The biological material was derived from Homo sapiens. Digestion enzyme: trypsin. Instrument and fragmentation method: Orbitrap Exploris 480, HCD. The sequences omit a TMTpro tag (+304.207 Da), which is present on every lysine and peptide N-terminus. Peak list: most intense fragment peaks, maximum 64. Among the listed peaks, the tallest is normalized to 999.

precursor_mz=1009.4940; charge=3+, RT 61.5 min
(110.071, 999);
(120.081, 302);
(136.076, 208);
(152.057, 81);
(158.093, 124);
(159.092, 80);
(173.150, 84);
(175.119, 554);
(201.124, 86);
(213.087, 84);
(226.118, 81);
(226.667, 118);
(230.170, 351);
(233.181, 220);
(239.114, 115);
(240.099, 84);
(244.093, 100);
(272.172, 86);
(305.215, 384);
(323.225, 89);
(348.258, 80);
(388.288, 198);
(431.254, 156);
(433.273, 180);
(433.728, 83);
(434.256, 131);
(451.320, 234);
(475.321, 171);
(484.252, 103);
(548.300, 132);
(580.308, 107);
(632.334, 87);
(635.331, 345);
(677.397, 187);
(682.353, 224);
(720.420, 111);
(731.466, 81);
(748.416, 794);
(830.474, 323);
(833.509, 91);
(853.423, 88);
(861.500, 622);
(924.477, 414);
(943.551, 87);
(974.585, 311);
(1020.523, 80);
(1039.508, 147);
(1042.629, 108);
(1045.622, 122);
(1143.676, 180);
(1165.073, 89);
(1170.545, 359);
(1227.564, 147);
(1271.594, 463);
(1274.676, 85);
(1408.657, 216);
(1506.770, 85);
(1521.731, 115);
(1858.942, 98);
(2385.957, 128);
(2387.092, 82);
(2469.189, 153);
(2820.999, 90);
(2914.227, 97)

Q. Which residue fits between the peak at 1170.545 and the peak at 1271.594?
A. The peaks are 101.049 apart, matching threonine (T) with residue mass 101.048.

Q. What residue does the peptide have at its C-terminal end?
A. It is arginine (R).

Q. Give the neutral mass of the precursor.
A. It is 3025.460 Da, since (m/z − 1.00728) × 3 gives that value.

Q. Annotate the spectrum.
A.
H immonium	110.07
b_4	748.42
b_5	861.50
y_1	175.12
y_11	1271.59
y_8	924.48
whole tag	305.22
y_10	1170.55
b_3	635.33
b_6	974.59
F immonium	120.08
y_6	682.35
y_12	1408.66
y_9	1039.51
b_2	548.30
b_1	434.26
y_1-NH3	158.09
b_7	1045.62
internal HT	239.11
y_13	1521.73
a_4	720.42
a_5	833.51
internal SL	201.12

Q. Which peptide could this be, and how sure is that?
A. {"ENSLILAGGDCQLHTMDLETGTFTR": "confident"}